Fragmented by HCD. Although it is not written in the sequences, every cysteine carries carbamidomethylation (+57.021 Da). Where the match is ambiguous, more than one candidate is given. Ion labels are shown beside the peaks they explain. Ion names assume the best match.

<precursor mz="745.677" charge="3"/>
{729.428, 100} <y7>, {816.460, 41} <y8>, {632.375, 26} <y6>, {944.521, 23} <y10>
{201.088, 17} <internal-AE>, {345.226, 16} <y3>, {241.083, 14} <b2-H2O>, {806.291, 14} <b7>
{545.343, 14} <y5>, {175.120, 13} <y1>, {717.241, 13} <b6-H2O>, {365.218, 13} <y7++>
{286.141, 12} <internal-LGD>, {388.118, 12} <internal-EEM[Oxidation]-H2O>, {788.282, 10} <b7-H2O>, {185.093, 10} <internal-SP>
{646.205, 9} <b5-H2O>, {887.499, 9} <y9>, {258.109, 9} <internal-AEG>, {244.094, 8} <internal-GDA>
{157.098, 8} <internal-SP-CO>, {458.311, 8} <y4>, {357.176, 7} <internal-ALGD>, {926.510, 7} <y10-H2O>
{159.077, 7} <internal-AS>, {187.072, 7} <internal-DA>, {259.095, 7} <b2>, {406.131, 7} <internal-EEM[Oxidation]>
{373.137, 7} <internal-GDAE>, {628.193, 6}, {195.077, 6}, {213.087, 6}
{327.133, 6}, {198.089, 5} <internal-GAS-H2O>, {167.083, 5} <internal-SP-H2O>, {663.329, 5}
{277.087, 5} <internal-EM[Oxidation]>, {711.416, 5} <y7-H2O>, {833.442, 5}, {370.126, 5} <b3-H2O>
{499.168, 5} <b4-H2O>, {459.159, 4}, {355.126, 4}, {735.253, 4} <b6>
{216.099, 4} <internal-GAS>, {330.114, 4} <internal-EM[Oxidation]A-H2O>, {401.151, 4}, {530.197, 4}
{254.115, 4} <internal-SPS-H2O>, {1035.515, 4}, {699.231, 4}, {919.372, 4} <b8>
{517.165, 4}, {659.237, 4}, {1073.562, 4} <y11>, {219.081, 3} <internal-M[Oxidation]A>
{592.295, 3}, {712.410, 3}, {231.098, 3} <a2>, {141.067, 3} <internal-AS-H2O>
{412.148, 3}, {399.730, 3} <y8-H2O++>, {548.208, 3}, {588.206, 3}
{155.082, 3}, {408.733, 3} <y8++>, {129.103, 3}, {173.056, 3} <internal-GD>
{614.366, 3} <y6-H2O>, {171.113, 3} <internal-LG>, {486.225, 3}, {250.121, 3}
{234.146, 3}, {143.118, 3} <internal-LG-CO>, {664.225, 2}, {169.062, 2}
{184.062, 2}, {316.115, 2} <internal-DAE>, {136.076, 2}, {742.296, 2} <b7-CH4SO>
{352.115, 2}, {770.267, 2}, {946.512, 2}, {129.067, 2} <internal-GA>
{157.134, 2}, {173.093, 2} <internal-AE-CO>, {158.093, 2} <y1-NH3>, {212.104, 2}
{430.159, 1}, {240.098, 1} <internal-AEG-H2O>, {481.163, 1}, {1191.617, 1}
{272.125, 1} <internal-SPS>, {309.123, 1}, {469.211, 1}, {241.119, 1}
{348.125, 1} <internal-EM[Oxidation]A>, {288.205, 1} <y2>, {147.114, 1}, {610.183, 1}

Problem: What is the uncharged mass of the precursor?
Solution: 2234.009 Da, found by subtracting 1.00728 from the m/z and multiplying the difference by 3.

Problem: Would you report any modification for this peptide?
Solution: Yes, the peptide has oxidation on M5.

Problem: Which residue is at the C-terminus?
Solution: Arginine, symbol R.

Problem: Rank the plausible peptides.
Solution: EEEEM[Oxidation]AALGDAEGASPSSLGLR
Confidence in the match: 99%